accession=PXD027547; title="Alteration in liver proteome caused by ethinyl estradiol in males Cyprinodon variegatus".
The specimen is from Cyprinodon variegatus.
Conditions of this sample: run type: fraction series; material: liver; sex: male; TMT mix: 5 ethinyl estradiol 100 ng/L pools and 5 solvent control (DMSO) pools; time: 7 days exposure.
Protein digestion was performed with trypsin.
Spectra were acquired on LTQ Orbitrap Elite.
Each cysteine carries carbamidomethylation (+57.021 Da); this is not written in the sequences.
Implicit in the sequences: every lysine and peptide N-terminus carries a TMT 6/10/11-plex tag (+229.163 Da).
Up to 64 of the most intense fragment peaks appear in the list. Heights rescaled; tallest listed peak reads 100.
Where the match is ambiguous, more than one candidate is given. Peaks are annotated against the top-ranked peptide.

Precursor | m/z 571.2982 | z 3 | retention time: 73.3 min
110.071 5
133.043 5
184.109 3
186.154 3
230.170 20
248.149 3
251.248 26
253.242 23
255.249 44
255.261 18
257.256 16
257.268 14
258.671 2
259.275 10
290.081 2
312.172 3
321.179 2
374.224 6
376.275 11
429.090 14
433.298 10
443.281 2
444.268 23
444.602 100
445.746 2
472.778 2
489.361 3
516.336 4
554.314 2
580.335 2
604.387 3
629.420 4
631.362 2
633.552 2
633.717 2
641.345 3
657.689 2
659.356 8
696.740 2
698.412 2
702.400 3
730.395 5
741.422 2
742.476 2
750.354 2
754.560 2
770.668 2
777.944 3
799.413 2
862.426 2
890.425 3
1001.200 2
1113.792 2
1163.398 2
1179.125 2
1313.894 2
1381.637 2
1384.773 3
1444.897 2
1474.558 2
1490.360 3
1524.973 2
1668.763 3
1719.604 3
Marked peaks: [(376.275, "y1"), (433.298, "y2"), (580.335, "y3"), (374.224, "b2"), (659.356, "b5"), (730.395, "b6"), (890.425, "b7"), (516.336, "y3-CH4SO"), (629.420, "y4-CH4SO"), (554.314, "b4-H2O"), (641.345, "b5-H2O"), (443.281, "a3"), (631.362, "a5"), (702.400, "a6"), (862.426, "a7"), (133.043, "C(cam) immonium"), (230.170, "cleaved tag")]
Likeliest peptide: GSPTSACELM[Oxidation]GK (0.90)
Mods: oxidation on M10
Formula: C65[13C]8H124N16[15N]2O24S2
Monoisotopic mass: 1710.8686 Da
Explained intensity: 20%
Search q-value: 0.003
From protein: UDP-glucuronosyltransferase (A0A3Q2D3L8)
Protein positions: 240-251
Species: Cyprinodon variegatus
Measured neutral mass: 1710.873 Da
Order not fixed by the main ion series: G1-S2, P3-S5, E8-L9